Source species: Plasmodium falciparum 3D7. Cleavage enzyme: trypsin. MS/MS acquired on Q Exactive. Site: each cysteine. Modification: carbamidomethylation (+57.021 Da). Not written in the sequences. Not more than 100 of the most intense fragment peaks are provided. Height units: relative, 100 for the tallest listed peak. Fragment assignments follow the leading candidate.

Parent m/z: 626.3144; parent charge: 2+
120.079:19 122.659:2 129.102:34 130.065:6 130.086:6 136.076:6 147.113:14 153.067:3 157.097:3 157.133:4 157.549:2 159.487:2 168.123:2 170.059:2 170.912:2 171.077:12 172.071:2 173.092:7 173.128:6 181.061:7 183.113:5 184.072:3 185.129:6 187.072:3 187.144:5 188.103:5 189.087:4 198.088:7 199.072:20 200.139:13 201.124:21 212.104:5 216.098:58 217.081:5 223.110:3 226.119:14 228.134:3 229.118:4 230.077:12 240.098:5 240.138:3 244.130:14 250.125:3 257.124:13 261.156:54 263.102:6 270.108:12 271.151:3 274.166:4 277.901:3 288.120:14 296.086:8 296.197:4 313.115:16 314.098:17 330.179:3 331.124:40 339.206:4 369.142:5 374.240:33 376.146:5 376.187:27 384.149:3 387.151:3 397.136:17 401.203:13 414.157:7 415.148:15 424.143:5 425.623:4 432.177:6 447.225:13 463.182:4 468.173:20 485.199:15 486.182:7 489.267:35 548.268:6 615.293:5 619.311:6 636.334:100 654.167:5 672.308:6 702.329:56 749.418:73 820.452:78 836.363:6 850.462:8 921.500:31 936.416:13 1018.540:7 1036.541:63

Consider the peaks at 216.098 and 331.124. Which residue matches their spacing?
The match is aspartate (D): gap 115.026, residue mass 115.027.

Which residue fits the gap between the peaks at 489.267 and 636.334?
The gap amounts to 147.067; the matching residue is phenylalanine (F) at residue mass 147.068.

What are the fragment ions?
ion	m/z
y1	147.113
y2	261.156
y3	374.240
y4	489.267
y5	636.334
y6	749.418
y7	820.452
y8	921.500
b2	216.098
b3	331.124
b4	432.177
y1-H2O	129.102
y1-NH3	130.086
y2-NH3	244.130
y5-NH3	619.311
b2-H2O	198.088
b2-NH3	199.072
b3-H2O	313.115
b3-NH3	314.098
b4-H2O	414.157
b4-NH3	415.148
b5-H2O	485.199
b5-NH3	486.182
a2	188.103
internal AI-CO	157.133
internal TA	173.092
internal AI	185.129
internal DT-CO	189.087
internal IN-CO	200.139
internal DI-CO	201.124
internal DT	217.081
internal IN	228.134
internal DI	229.118
internal ND	230.077
internal FD	263.102
internal DTA-H2O	270.108
internal DTA	288.120
internal IFD	376.187
internal DTAI	401.203
internal AIFD	447.225
immonium F	120.079

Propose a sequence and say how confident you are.
TNDTAIFDINK [99%]